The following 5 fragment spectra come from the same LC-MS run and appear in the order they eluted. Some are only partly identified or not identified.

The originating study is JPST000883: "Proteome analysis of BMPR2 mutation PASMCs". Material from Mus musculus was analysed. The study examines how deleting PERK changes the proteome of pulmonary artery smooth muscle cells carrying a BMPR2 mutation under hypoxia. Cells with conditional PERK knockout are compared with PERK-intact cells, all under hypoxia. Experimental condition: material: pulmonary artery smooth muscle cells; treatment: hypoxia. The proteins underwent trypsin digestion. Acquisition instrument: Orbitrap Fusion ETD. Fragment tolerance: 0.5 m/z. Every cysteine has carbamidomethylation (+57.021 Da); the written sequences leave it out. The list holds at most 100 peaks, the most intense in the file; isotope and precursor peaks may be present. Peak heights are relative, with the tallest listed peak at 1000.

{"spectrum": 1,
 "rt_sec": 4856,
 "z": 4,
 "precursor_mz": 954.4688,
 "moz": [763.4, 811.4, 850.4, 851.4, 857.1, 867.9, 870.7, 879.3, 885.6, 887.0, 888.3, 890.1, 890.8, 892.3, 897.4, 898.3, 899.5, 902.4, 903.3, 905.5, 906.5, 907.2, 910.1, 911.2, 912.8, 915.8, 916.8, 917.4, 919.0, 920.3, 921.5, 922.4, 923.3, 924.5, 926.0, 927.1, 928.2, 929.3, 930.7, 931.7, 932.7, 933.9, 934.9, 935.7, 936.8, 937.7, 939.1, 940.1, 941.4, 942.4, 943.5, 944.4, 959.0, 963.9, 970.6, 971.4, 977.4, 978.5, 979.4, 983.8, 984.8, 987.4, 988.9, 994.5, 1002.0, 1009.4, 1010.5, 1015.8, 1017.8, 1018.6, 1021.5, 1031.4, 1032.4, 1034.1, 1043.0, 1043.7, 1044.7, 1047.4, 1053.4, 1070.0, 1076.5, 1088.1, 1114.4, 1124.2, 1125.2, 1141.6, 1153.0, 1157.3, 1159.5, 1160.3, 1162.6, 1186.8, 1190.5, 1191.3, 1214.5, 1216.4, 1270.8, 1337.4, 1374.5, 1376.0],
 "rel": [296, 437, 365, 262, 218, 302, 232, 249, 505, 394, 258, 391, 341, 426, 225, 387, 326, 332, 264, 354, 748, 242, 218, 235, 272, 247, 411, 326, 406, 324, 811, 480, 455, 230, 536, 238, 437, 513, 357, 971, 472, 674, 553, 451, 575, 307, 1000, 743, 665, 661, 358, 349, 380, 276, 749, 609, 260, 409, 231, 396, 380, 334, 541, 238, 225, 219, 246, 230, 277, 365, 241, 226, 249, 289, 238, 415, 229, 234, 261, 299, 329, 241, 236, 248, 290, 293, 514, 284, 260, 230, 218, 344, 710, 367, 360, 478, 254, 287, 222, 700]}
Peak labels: 763.4 [y6]; 850.4 [y7]; 921.5 [y8]; 978.5 [y9]; 1141.6 [y10]; 931.7 [b19 2+]; 1124.2 [b23 2+]; 1216.4 [b25 2+]; 1337.4 [b27 2+]; 922.4 [y8 13C]; 979.4 [y9 13C]
Suggested sequence: STDRVLGAHILGPGAGEMVNEAALALEYGASCEDIAR at M+1
Match confidence: toss-up, 45%
Other contenders: STDRVLGAHILGPGAGEMVN[Deamidated]EAALALEYGASCEDIAR, long shot, 35%
Either deamidation, or the instrument picked a heavier isotope.

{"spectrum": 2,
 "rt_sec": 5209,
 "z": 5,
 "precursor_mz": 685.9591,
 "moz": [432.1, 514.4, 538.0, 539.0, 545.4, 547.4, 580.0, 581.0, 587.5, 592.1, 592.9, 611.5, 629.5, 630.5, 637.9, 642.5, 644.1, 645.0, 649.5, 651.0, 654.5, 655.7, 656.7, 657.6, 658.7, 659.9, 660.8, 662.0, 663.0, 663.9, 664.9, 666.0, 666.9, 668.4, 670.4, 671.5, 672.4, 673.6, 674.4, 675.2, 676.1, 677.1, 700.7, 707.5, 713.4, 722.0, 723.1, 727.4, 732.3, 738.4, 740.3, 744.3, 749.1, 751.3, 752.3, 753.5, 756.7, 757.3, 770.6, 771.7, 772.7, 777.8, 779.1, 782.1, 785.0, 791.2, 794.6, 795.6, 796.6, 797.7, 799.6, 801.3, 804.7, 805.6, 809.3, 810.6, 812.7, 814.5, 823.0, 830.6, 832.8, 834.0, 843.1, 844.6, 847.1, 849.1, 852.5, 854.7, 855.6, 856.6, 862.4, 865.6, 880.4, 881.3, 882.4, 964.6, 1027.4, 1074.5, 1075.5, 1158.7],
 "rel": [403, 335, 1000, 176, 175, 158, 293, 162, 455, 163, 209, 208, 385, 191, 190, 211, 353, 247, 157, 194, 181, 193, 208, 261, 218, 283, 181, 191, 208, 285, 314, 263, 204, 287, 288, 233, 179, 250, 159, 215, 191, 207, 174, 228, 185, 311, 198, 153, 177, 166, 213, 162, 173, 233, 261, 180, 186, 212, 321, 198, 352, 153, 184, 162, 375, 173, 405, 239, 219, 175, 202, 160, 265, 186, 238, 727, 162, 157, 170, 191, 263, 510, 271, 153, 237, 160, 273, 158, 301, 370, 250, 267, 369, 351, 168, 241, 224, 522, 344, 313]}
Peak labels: 432.1 [y4]; 545.4 [y5]; 862.4 [y8]; 1074.5 [y10]; 538.0 [y10 2+]; 587.5 [y11 2+]; 644.1 [y12 2+]; 722.0 [y14 2+]; 738.4 [b7]; 809.3 [b8]; 880.4 [b9]; 1027.4 [b10]; 1158.7 [b11]; 1075.5 [y10 13C]
Suggested sequence: ALQDPNVAAFMVEPIQGEAGVIVPDPGYLTGVR at M+2
Match confidence: very likely, 90%

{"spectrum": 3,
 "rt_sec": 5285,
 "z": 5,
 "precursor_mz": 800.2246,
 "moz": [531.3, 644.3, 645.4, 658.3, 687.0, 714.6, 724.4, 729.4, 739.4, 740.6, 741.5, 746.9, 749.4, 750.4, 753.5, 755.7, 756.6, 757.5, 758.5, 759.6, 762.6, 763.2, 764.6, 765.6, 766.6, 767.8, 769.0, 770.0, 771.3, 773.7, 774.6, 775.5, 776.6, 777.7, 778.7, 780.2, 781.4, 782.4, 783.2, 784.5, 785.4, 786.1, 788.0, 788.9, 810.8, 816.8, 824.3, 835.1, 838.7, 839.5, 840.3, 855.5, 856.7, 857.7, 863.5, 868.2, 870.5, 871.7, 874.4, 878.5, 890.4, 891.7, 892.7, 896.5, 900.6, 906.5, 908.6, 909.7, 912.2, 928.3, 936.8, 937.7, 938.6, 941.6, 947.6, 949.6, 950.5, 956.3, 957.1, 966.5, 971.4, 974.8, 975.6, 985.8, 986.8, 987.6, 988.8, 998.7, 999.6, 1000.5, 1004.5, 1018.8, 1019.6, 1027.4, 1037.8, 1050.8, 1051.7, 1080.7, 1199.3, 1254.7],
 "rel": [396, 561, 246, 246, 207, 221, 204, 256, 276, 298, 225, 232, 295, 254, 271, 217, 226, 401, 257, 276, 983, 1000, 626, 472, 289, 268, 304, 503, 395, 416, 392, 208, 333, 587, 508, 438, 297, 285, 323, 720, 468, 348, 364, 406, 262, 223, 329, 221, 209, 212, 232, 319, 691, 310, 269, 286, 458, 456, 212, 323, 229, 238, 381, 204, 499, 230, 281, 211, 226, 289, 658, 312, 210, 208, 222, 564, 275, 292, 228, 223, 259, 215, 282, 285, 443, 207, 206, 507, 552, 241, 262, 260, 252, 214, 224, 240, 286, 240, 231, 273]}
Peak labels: 531.3 [y4]; 644.3 [y5]; 757.5 [y6]; 870.5 [y7]; 1050.8 [b19 2+]; 645.4 [y5 13C]; 758.5 [y6 13C]
Suggested sequence: SLLGKDVLFLKDCVGPEVENACANPAAGTVILLENLR at M+1
Match confidence: toss-up, 50%
Other contenders: SLLGKDVLFLKDCVGPEVENACAN[Deamidated]PAAGTVILLENLR, long shot, 15%; SLLGKDVLFLKDCVGPEVEN[Deamidated]ACANPAAGTVILLENLR, long shot, 10%

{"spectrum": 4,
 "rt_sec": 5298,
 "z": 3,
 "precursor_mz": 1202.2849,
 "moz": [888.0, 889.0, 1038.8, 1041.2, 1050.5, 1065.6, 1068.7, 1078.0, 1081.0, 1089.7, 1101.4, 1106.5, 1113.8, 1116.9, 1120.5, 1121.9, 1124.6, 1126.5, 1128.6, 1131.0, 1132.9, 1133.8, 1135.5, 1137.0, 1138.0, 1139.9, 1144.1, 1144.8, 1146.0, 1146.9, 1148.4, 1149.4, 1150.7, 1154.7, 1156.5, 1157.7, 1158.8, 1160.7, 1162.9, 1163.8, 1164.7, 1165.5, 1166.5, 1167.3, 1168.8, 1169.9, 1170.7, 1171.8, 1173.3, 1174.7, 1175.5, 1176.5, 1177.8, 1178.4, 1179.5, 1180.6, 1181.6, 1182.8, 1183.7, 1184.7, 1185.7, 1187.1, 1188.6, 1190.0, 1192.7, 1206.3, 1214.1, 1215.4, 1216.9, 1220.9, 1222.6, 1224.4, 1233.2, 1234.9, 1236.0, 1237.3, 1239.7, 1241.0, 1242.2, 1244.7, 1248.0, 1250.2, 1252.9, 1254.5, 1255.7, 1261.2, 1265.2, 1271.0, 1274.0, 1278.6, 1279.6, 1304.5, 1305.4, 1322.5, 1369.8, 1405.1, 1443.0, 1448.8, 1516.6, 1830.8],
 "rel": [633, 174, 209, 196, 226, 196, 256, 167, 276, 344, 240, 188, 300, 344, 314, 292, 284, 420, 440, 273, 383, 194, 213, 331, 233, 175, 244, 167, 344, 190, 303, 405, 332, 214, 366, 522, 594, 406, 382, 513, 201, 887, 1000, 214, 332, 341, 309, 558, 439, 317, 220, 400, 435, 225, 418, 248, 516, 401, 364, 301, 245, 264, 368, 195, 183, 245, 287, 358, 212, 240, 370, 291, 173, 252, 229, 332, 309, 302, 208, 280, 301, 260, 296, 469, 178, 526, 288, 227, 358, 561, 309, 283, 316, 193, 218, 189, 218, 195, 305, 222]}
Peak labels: 1050.5 [y9]; 1165.5 [y10]; 1278.6 [y11]; 1448.8 [y13]; 888.0 [y16 2+]; 1261.2 [y22 2+]; 1443.0 [y25 2+]; 1516.6 [y26 2+]; 1135.5 [y30 3+]; 1163.8 [b21 2+]; 1154.7 [b21-H2O 2+]; 1065.6 [y19 2+ or b10-H2O]; 1279.6 [y11 13C]
Suggested sequence: ISATSIFFESMPYKLNPQTGLIDYDQLALTAR at M+1
Match confidence: long shot, 35%
Other contenders: ISATSIFFESMPYKLN[Deamidated]PQTGLIDYDQLALTAR, long shot, 10%
Either deamidation, or the instrument picked a heavier isotope.

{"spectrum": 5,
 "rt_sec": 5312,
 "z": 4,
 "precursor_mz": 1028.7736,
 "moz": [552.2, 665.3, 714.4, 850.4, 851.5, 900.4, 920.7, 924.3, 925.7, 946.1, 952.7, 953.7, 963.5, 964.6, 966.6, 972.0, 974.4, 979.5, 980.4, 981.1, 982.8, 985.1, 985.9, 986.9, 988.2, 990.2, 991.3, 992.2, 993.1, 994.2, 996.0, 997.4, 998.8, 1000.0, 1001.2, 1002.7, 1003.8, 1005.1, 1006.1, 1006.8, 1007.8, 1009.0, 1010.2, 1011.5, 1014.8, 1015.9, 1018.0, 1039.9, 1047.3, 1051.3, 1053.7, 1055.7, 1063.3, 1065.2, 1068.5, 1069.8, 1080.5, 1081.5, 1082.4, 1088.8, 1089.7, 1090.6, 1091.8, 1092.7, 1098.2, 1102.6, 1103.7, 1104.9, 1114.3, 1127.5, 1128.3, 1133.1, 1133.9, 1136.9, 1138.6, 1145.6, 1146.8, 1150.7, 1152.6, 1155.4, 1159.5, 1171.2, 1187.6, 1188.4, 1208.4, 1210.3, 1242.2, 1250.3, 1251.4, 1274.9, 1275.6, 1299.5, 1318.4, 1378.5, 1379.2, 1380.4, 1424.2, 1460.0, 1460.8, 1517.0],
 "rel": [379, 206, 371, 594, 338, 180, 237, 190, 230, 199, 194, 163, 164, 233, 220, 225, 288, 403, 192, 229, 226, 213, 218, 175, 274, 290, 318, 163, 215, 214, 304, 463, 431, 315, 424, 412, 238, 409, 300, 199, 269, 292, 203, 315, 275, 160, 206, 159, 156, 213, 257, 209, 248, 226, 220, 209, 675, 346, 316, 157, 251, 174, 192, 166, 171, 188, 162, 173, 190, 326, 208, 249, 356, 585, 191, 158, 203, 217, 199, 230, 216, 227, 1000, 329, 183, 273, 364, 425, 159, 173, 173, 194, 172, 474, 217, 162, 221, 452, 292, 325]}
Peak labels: 552.2 [y4]; 665.3 [y5]; 850.4 [y7]; 979.5 [y8]; 1080.5 [y9]; 714.4 [b7]; 1138.6 [b11]; 1136.9 [b21 2+]; 1378.5 [b26 2+]; 1460.0 [b27 2+]; 851.5 [y7 13C]; 980.4 [y8 13C]; 1081.5 [y9 13C]
Suggested sequence: NGSITQIPILTMPNDDITHPIPDLTGYITEGQIYVDR at M+1
Match confidence: likely, 80%
Other contenders: NGSITQIPILTMPN[Deamidated]DDITHPIPDLTGYITEGQIYVDR, long shot, 5%